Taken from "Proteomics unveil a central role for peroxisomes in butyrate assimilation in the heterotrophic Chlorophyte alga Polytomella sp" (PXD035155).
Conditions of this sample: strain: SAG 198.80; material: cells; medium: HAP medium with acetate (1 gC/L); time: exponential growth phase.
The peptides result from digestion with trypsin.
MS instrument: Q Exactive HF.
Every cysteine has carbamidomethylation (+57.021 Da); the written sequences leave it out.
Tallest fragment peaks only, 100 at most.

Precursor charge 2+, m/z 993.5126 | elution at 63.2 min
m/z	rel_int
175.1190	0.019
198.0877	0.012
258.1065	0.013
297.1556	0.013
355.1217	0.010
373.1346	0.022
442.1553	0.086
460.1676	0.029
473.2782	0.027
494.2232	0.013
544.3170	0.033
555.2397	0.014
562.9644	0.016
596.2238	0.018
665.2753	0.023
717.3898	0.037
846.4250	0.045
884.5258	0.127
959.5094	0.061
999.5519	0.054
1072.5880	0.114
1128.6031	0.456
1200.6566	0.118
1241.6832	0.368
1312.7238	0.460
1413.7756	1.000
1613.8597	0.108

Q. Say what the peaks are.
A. 175.12 -> y1 +R; 473.28 -> y4 +NLA; 544.32 -> y5 +A; 884.53 -> y8 +NLL; 999.55 -> y9 +D; 1128.60 -> y10 +E; 1241.68 -> y11 +I; 1312.72 -> y12 +A; 1413.78 -> y13 +T; 1613.86 -> y15 +SI; 373.13 -> b3 +DEQ; 460.17 -> b4 +S; 355.12 -> b3-18; 442.16 -> b4-18; 555.24 -> b5-18; 258.11 -> int(EQ)

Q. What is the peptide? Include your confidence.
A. DEQSITAIEDNLLANLAR (very strong)

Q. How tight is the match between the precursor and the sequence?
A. Compared with the calculated m/z (993.5106), the error amounts to +2.1 ppm.